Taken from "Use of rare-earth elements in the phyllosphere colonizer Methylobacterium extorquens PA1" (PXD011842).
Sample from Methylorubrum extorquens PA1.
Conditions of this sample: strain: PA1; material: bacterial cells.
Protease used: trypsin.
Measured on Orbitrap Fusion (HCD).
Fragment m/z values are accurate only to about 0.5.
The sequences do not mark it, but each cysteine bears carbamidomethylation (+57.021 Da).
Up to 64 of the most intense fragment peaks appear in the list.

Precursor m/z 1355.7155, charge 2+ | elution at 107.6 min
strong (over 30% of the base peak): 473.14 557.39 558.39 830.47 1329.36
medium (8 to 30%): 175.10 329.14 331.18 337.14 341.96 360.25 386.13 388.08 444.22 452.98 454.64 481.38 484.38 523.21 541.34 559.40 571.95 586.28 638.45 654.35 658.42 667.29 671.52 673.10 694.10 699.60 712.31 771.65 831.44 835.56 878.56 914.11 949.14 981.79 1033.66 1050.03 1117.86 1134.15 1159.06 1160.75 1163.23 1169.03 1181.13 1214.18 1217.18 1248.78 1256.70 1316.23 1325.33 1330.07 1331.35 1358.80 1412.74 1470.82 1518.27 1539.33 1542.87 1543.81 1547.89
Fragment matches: y1 (175.10); y3 (331.18); y5 (557.39); y7 (830.47); y14 (1542.87); y17 2+ (914.11); b3 (360.25); b4 (473.14); b5 (586.28); b6 (699.60); a6 (671.52); y5 M+1 (558.39); y14 M+1 (1543.81)
Top candidate: MDILILGGAGQVGTELQALSWPEGVR, high
Molecular formula: C120H196N32O37S
Mass error: +0.2 ppm
Explained intensity: 33%
Bonds covered: 10 of 25
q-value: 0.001
Protein's organism: Methylorubrum extorquens
Observed mass: 2709.416 Da
Stretches of unproven order: M1-I3, G7-A9, G10-V12, G13-L19, S20-W21, P22-E23, G24-V25